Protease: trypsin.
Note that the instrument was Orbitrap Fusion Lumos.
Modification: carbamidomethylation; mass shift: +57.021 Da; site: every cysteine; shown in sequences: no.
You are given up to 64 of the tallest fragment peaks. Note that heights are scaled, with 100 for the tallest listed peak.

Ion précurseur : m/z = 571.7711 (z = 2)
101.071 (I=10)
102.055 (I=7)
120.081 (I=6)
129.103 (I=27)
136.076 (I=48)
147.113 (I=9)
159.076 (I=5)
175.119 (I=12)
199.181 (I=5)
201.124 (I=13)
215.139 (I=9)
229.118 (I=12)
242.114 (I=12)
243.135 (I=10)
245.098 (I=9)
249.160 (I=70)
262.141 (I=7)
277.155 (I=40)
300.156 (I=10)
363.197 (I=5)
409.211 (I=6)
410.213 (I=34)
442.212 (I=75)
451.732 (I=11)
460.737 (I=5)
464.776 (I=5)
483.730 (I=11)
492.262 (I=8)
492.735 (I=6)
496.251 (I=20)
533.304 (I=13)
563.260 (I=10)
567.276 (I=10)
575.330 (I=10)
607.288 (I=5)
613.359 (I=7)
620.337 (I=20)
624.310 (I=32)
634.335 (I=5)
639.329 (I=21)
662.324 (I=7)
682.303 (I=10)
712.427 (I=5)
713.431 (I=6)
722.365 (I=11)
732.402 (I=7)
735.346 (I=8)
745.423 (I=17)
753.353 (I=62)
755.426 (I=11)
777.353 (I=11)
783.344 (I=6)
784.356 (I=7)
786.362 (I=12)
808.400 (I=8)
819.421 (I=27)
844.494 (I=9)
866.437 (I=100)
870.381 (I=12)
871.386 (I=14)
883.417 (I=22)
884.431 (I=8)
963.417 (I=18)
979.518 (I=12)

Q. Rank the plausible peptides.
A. ASTPM[Oxidation]FLM[Oxidation]GR, very strong, 99%

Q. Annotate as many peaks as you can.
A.
y7++	442.212
y7-CH4SO++	410.213
y7-CH4SO	819.421
y7	883.417
y5	639.329
y1	175.119
b3-H2O	242.114
y6	786.362
y8-H2O++	483.730
y6-CH4SO	722.365
parent-NH3++	563.260
y5-CH4SO	575.330
y4	492.262
y8++	492.735
imm(F)	120.081
b2	159.076
y8-CH4SO++	460.737
Probable co-eluting peptide: LKELEVQSTDGTFDK/3 at m/z 570.63, with y1 147.113, y2 262.141, y3 409.211, y5 567.276, b5 613.359, y6 682.303, b6 712.427, y8 870.381